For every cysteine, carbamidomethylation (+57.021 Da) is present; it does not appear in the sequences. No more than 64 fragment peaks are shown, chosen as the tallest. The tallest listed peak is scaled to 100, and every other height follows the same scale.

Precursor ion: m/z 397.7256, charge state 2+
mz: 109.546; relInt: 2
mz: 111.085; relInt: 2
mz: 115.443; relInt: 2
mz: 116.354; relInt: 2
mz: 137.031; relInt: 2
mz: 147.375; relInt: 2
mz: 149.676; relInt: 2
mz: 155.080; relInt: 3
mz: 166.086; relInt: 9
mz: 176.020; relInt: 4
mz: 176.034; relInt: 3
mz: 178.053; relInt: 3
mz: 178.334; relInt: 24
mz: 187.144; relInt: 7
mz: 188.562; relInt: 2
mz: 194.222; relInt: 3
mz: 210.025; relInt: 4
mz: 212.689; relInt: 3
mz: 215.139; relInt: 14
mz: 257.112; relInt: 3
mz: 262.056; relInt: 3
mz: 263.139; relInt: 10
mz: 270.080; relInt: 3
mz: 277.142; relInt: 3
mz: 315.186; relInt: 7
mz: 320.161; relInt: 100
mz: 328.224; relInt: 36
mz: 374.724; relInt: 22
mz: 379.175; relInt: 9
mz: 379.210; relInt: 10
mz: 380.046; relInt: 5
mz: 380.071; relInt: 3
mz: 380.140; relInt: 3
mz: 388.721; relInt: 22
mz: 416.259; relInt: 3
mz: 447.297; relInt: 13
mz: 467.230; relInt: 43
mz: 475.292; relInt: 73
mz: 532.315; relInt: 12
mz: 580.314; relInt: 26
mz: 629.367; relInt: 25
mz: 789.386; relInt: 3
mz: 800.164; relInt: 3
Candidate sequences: {"TLLFGPF": "98%"}
Modified residues: none
Elemental formula: C41H59N7O9
Calculated monoisotopic mass: 793.4374 Da
Error: -1.0 ppm
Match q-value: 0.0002
From protein: Probable malate:quinone oxidoreductase 2 (mqo2, P65424)
Location: 314-320
Taxon: Staphylococcus aureus
Neutral mass: 793.437 Da
Termini: one end was not made by the enzyme
Residues whose order the peaks leave open: T1-L2
Ion assignments: 166.086 (y1), 187.144 (a2), 215.139 (b2), 263.139 (y2), 320.161 (y3), 328.224 (b3), 388.721 (precursor-H2O++), 447.297 (a4), 467.230 (y4), 475.292 (b4), 532.315 (b5), 580.314 (y5), 629.367 (b6)

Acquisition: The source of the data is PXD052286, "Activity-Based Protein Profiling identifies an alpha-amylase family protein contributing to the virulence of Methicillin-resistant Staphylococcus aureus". The analysed material came from Staphylococcus aureus. Conditions of this sample: strain: USA300 JE2; material: cells; medium: tryptic soy agar with 100 mM MgCl2; time: 24 h growth; extract: streptavidin enrichment of probe-labelled proteins. Digestion enzyme: trypsin. Which instrument and fragmentation? LTQ Orbitrap and CID.